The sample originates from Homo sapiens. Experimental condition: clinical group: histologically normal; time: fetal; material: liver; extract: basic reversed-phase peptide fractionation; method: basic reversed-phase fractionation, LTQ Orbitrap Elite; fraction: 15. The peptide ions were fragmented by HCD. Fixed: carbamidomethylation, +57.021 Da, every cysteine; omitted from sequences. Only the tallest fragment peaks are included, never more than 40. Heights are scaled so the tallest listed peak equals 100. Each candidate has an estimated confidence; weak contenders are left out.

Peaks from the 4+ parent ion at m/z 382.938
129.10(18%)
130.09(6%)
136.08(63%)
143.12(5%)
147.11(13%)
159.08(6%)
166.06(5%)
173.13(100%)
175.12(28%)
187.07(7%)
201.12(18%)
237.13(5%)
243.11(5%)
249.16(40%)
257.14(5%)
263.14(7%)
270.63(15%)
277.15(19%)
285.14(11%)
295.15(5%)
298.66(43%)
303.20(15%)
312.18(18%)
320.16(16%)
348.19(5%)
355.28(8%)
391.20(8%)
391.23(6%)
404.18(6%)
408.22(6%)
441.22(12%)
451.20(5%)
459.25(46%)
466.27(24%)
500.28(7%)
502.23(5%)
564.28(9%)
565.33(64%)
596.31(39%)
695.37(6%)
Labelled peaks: 175.12: y1; 312.18: y2; 459.25: y3; 596.31: y4; 298.66: y4++; 695.37: y5; 348.19: y5++; 441.22: y7++; 277.15: b2; 391.20: b3; 295.15: y2-NH3; 502.23: b4-NH3; 249.16: a2; 159.08: internal DA-CO; 187.07: internal DA; 237.13: internal VH; 243.11: internal NQ; 257.14: internal HF-CO; 285.14: internal HF; 136.08: imm(Y)
ID: YLNQEDAVHFHR
Estimated confidence: confident
Modifications: none
Formula: C68H97N21O20
Calculated mass: 1527.7219 Da
Share of listed intensity explained: 52%
Organism: Homo sapiens
Precursor neutral mass: 1527.723 Da
Order taken from the database: Y1-L2, Q4-E5, D6-A7